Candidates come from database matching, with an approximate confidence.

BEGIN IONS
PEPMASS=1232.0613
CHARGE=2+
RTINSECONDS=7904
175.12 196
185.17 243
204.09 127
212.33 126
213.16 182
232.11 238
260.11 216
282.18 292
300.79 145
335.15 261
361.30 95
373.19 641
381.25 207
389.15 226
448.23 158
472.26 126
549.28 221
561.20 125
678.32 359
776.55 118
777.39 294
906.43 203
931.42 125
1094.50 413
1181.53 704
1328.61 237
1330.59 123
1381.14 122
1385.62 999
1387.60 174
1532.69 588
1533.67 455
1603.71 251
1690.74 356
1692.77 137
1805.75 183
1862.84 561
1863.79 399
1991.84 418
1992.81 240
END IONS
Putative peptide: VIC(cam)VEGDSAFGFSGMEVETIC(cam)R
Conf.: strong, 90%
Molecular formula: C104H163N27O36S3 | Calculated mass: 2462.0916 Da | Bonds covered: 17 of 21 | Observed mass: 2462.108 Da | Order not fixed by the main ion series: V1-I2, E5-D7, G14-M15
Fragment assignments:
1385.62 y12
1181.53 y10
373.19 b3
1532.69 y13
1991.84 y18
1094.50 y9
678.32 y5
1690.74 y15
777.39 y6
335.15 y2
1603.71 y14
185.17 a2
232.11 internal C(cam)V-CO
1328.61 y11
389.15 internal C(cam)VE
549.28 y4
260.11 internal C(cam)V
906.43 y7
175.12 y1
213.16 b2
448.23 y3
472.26 b4
931.42 b9

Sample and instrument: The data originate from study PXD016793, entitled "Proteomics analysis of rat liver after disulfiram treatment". Sample from Rattus norvegicus. The sample: strain: Sprague-Dawley; material: liver; treatment: none (standard diet alone); dose: 0 mg/kg body weight; medium: standard diet; time: 12 weeks. Enzyme: trypsin. Fragmentation by HCD; spectra measured on Q Exactive.